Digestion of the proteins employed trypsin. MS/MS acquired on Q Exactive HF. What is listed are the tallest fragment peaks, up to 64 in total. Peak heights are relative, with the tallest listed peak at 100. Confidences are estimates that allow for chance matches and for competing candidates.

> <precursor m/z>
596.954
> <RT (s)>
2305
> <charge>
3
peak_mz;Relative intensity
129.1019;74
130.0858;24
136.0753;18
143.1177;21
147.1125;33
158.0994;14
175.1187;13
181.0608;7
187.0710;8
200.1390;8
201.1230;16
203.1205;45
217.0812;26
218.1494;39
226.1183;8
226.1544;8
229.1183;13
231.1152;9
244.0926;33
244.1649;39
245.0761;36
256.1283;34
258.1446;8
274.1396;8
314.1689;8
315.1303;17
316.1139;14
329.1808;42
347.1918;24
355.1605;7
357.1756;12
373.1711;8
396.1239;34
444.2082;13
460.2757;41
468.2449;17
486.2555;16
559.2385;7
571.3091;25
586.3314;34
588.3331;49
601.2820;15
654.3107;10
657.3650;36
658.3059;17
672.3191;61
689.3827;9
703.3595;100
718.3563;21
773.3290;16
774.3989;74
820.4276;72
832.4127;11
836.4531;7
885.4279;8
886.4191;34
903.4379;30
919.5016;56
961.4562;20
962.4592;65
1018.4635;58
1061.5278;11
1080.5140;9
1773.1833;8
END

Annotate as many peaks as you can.
- y1 +K, 147.11
- y2 +A, 218.15
- y3 +E, 347.19
- y4 +L, 460.28
- y5 +Q, 588.33
- y6 +D, 703.36
- y7 +A, 774.40
- y8 +E, 903.44
- y9 +D, 1018.46
- b2 +LD, 229.12
- b4 +KE, 486.26
- b5 +N(deam), 601.28
- b6 +A, 672.32
- b8 +VD, 886.42
- y1-H2O, 129.10
- y1-NH3, 130.09
- y2-H2O, 200.14
- y3-H2O, 329.18
- y5-NH3, 571.31
- y8-H2O, 885.43
- b4-H2O, 468.24
- b6-H2O, 654.31
- a2, 201.12
- int N(deam)A, 187.07
- int EN(deam)-CO, 217.08
- int DQ, 244.09
- int EN(deam), 245.08
- int KE, 258.14
- int LEA, 314.17
- int ADQ, 315.13
- int EN(deam)A, 316.11
- int DKE-H2O, 355.16
- int DQL, 357.18
- int DKE, 373.17
- int KEN(deam)A, 444.21

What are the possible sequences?
LDKEN(deam)AVDEADQLEAK (confidence 99%)

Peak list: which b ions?
b2, b4, b5, b6 and b8.

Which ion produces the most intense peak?
The annotation at m/z 703.3595 is y6, which stands for the last 6 residues (DQLEAK), charge 1+.

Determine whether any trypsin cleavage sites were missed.
After K3; 1 in total.

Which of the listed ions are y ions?
y1, y2, y3, y4, y5, y6, y7, y8 and y9.